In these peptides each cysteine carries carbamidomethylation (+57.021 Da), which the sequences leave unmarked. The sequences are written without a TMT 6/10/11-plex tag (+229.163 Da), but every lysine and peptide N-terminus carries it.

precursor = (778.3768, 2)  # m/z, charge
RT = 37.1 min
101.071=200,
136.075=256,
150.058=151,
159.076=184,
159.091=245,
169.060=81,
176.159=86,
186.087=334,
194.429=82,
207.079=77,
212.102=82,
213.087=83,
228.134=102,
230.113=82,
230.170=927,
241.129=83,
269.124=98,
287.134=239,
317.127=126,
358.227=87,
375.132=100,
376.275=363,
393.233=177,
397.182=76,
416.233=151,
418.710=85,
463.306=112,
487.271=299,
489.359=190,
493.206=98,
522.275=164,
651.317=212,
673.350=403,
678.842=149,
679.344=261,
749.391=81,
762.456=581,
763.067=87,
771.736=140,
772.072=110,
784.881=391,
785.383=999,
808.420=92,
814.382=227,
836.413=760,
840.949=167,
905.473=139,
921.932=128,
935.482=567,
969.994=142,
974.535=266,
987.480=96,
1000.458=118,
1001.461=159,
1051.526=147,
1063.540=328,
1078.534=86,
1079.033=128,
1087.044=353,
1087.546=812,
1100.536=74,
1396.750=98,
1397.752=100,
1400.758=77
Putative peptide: QEWYVQTGQGM (99%)
PTMs: only the fixed ones
Chemical formula: C66[13C]4H103N16[15N]O21S
Calculated monoisotopic mass: 1554.7340 Da
Precursor mass error: +3.3 ppm
Explained intensity: 36%
Bonds covered: 8 of 10
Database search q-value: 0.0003
Ion assignments: whole tag 230.170, b4 836.413, b5 935.482, b3 673.350, b6 1063.540, b2 487.271, imm(Y) 136.075, imm(W) 159.091, internal-QTG 287.134, imm(Q) 101.071, y1 150.058, y3-H2O 317.127, y4-NH3 375.132, y5 493.206, internal-QTG-H2O 269.124, a4 808.420, b1 358.227, y2 207.079

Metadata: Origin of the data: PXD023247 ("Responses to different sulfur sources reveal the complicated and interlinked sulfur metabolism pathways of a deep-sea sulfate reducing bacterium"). Species sampled: Oceanidesulfovibrio marinus. The digestion used trypsin. Spectra were recorded on Q Exactive Plus using HCD fragmentation.